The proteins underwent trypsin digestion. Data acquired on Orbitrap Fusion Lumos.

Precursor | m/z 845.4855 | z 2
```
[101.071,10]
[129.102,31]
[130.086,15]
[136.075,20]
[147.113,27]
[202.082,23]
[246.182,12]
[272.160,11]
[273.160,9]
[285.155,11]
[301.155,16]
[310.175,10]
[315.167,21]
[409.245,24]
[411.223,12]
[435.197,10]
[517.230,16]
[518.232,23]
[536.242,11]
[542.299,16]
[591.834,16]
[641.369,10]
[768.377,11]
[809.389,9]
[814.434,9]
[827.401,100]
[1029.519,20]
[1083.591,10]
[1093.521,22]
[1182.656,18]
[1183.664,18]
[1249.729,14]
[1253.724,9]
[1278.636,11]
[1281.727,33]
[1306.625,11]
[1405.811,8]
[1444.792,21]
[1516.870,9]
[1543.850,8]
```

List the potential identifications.
GVQGVTSNRLAVVYVK, confident, 99%

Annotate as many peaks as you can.
imm Q = 101.071, a2+ = 129.102, y1-NH3+ = 130.086, imm Y = 136.075, y1+ = 147.113, internal SN = 202.082, y2+ = 246.182, b3+ = 285.155, y3+ = 409.245, b6+ = 542.299, b12++ = 591.834, b13++ = 641.369, b11+ = 1083.591, b12+ = 1182.656, b12+ iso1 = 1183.664, y11+ = 1249.729, b13+ = 1281.727, y13+ = 1405.811, b14+ = 1444.792, b15+ = 1543.850